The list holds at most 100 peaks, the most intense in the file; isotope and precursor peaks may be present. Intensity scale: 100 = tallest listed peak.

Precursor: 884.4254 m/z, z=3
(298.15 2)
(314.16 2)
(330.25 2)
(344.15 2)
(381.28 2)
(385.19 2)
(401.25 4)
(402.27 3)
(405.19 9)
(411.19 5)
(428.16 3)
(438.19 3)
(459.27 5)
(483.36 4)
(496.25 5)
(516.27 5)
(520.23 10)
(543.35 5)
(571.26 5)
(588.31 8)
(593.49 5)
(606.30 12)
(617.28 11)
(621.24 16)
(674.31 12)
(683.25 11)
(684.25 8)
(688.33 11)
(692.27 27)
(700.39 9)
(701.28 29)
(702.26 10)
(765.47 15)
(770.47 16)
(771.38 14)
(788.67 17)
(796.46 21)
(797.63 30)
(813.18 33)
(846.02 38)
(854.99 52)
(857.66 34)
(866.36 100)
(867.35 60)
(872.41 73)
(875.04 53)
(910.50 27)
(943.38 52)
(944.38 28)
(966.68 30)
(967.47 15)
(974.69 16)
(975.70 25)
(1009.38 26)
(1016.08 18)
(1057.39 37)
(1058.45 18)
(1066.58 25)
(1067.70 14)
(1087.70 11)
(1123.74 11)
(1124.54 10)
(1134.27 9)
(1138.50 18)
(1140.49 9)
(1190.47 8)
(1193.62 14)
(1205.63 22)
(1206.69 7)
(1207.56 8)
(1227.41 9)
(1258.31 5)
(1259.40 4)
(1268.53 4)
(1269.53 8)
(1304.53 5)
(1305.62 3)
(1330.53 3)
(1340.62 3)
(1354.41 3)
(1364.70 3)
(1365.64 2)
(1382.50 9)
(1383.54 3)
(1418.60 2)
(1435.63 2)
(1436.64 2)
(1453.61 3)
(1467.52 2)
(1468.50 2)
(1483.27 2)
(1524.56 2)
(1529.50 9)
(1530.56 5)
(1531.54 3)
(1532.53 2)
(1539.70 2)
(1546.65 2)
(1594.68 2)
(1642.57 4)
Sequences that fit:
#1 LSEEEILENPDLFLTSEATDYGR(+10)	0.99
Calculated mass: 2650.2525 Da; Explained intensity: 47%; Protein: Reticulocalbin-2 (RCN2, Q14257); Residues: 283-305; Protein's organism: Homo sapiens; Observed mass: 2650.254 Da; Order not shown by the fragments: L1-E4, L7-E8, P10-F13, G22-R23
Peak identities:
- 872.41: b15²⁺
- 943.38: b8
- 854.99: y15²⁺
- 846.02: y15-H2O²⁺
- 1057.39: b9
- 813.18: b14-H2O²⁺
- 797.63: y14²⁺
- 701.28: b6
- 944.38: b8 iso1
- 910.50: y16-H2O²⁺
- 692.27: y6
- 1009.38: y9
- 1066.58: b19²⁺
- 1205.63: b21²⁺
- 1058.45: b9 iso1
- 1016.08: b18²⁺
- 621.24: y5
- 765.47: b13²⁺
- 674.31: y6-H2O
- 520.23: y4
- 702.26: b6 iso1
- 1382.50: y12 or b12
- 405.19: y3
- 1269.53: y11 or b11
- 588.31: b5
- 411.19: y7²⁺
- 459.27: b4
- 1594.68: y14

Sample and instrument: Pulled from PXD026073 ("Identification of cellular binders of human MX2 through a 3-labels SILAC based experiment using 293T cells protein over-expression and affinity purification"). The biological material was derived from Homo sapiens. SILAC-labelled 293T cells transfected with tagged constructs; streptavidin affinity purification; pooled samples on SDS-PAGE, in-gel trypsin digestion; nanoLC C18 reversed phase, Orbitrap Velos Pro, data-dependent Top20 CID. Sample details: strain: 293T; material: cell lysate; extract: streptavidin affinity purification. For digestion, trypsin was used. Measured on LTQ Orbitrap Velos. Fragments were measured at unit resolution, so match them within 0.5 m/z.